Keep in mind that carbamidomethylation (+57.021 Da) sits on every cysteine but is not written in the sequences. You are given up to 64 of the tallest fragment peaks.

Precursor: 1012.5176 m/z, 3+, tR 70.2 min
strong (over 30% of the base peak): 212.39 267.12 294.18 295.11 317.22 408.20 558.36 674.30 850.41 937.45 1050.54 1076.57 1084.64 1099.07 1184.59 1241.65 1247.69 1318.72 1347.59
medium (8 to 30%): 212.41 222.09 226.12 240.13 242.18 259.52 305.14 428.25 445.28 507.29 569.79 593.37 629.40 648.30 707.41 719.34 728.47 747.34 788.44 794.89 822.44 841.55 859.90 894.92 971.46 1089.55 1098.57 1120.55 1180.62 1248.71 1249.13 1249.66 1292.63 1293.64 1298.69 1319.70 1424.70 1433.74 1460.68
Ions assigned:
y3 +GLK 317.22
y4 +Q 445.28
y5 +L 558.36
y6 +A 629.40
y7 +V 728.47
y8 +I 841.55
y11 +AGD 1084.64
y12 +Y 1247.69
y13 +A 1318.72
y15++ +KE 788.44
y22++ 1180.62
b2 +MY 295.11
b3 +L 408.20
b11 1347.59
b11++ 674.30
b12 +I 1460.68
b13++ +K 794.89
b15++ +EA 894.92
y2-H2O 242.18
y4-NH3 428.25
b14-H2O++ 850.41
a2 267.12
First choice: MYLMHAADREEIKEAYAGDIVALQGLK
Probability: 0.99
Modifications: none
Calculated monoisotopic mass: 3034.5256 Da
Precursor error: +1.8 ppm
Share of listed intensity explained: 48%
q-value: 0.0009
Order not fixed by the main ion series: M1-Y2, M4-H5, A6-E11, A17-D19, G25-K27

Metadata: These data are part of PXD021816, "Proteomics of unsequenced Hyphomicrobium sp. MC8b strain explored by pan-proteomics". The sample derives from Hyphomicrobium sp. MC8b. Cleaved with trypsin. The spectra were recorded on Q Exactive HF.